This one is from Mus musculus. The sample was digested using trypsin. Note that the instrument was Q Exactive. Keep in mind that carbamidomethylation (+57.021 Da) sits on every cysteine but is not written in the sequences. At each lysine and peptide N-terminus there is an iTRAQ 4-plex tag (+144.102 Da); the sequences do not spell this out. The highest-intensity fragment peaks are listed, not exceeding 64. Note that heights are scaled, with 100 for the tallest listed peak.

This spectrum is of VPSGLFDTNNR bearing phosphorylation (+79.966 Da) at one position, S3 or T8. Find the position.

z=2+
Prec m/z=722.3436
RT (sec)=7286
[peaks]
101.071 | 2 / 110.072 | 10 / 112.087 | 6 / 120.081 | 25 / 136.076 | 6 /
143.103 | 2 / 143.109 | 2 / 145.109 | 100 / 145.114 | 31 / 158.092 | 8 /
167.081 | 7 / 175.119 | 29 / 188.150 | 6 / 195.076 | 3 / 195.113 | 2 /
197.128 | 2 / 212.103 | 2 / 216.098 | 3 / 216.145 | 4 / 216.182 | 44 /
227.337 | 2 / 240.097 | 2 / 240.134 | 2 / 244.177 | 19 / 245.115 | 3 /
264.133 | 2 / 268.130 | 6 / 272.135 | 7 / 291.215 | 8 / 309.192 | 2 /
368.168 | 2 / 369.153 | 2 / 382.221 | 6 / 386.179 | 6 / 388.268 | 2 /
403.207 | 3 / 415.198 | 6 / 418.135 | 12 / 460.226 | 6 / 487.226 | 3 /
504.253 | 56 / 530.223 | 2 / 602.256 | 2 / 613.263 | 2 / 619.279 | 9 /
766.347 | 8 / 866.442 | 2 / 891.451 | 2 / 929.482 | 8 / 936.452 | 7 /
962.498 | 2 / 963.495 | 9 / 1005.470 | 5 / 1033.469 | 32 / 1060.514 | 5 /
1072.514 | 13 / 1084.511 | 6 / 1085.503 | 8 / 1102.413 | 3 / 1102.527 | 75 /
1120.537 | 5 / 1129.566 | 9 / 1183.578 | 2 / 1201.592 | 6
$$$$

The modification is located at S3, i.e. VPS[Phospho]GLFDTNNR. Checked against y4 at 504.253, y5 at 619.279 and y6 at 766.347: S3 fits, no fit for T8.

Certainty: 0.99
Ion assignments: imm. R-NH3 at 112.087, imm. F at 120.081, intact tag at 145.109, y1-NH3 at 158.092, y1 at 175.119, int(TN) at 216.098, a1 at 216.182, b1 at 244.177, y2-NH3 at 272.135, y3-NH3 at 386.179, y3 at 403.207, y4-NH3 at 487.226, y4 at 504.253, y5-NH3 at 602.256, y5 at 619.279, y6 at 766.347, y8 at 936.452, y9-H3PO4 at 1005.470, y10-H3PO4 at 1102.527